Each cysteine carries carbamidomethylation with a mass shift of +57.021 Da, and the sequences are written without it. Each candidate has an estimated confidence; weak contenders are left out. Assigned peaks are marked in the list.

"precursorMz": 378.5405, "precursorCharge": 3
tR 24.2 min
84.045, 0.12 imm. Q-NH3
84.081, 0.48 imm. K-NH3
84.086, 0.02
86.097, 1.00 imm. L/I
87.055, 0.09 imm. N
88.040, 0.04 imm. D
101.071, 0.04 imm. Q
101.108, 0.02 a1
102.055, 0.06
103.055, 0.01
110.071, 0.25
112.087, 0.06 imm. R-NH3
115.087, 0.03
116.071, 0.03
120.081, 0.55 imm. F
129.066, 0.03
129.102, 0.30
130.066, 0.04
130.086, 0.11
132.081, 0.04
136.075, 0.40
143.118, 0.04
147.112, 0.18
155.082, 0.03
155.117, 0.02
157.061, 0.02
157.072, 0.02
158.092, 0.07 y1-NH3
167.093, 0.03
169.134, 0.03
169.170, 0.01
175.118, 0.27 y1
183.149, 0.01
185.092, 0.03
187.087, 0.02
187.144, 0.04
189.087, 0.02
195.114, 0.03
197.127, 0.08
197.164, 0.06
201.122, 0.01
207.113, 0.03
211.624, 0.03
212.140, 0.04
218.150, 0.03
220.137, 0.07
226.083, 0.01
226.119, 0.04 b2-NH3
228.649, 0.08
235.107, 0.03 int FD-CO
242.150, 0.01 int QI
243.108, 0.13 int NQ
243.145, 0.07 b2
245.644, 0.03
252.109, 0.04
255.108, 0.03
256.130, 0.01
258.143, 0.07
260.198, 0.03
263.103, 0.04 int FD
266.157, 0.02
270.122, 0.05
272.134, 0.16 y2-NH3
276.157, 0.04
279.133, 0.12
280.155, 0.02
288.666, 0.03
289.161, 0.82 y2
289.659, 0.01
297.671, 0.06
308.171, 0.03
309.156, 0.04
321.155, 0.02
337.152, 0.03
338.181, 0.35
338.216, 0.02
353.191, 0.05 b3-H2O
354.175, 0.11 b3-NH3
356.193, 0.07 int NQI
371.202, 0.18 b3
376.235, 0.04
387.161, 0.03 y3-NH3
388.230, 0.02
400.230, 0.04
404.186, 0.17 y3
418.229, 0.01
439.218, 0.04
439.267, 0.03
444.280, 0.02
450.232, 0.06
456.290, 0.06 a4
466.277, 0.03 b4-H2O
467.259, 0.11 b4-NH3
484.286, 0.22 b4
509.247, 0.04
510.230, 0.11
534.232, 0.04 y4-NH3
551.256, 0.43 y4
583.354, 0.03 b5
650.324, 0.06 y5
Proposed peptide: KNQIVFDNR - very high, 99%
Modifications: none
Chemical formula: C49H80N16O15
Bonds covered: 7 of 8
Protein's organism: Homo sapiens
Order not fixed by the main ion series: K1-N2

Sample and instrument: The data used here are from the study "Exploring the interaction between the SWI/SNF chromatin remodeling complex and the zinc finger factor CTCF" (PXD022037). Sample origin: Homo sapiens. Recorded for this sample: strain: WiT49; material: cell lysate immunoprecipitate; genotype: CTCF overexpression; treatment: anti-CTCF immunoprecipitation; lysate pretreatment: none. Proteins were cut into peptides with trypsin. The peptide ions were fragmented by HCD; the mass spectrometer was Q Exactive HF.